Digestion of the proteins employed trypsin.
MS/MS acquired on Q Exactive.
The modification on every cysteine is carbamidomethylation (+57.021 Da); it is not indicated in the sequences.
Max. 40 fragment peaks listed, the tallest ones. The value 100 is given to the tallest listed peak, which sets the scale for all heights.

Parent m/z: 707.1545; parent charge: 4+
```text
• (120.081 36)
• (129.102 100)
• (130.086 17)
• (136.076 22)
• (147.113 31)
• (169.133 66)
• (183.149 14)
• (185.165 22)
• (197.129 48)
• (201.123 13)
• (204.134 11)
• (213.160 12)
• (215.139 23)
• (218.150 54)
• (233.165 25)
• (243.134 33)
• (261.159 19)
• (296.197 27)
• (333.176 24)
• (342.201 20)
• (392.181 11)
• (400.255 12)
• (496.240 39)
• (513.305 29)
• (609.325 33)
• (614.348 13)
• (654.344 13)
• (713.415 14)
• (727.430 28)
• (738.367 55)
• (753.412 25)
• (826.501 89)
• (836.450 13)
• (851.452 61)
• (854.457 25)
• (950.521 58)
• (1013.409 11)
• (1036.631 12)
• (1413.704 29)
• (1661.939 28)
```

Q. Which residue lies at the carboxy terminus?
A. Lysine, K.

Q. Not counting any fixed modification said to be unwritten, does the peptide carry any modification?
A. The answer is no.

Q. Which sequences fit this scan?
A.
1) ISIKGDLVPLKADEVTPVVIEIYDAK (high)

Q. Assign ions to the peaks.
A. {"147.113": "y1", "218.150": "y2", "333.176": "y3", "496.240": "y4", "609.325": "y5", "738.367": "y6", "851.452": "y7", "950.521": "y8", "201.123": "b2", "614.348": "b6", "727.430": "b7", "826.501": "b8", "1036.631": "b10", "129.102": "y1-H2O", "130.086": "y1-NH3", "296.197": "b3-H2O", "1661.939": "b16-H2O", "169.133": "int(VP-CO)", "185.165": "int(LV-CO)", "197.129": "int(VP)", "213.160": "int(LV)", "215.139": "int(IE-CO)", "243.134": "int(IE)", "342.201": "int(VIE)", "392.181": "int(IYD)", "654.344": "int(PLKADE)", "136.076": "imm. Y"}

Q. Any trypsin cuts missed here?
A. Yes, 2; the enzyme did not cut after K4 and K11.

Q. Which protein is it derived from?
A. Bacterial repeat domain-containing protein (FUT82_15420, A0AAE6IWE7, Treponema phagedenis), residues 110 to 135; the same sequence is also encoded elsewhere (other genes: 1).

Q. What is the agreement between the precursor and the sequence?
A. The m/z calculates to 707.1532, so the error is +1.8 ppm.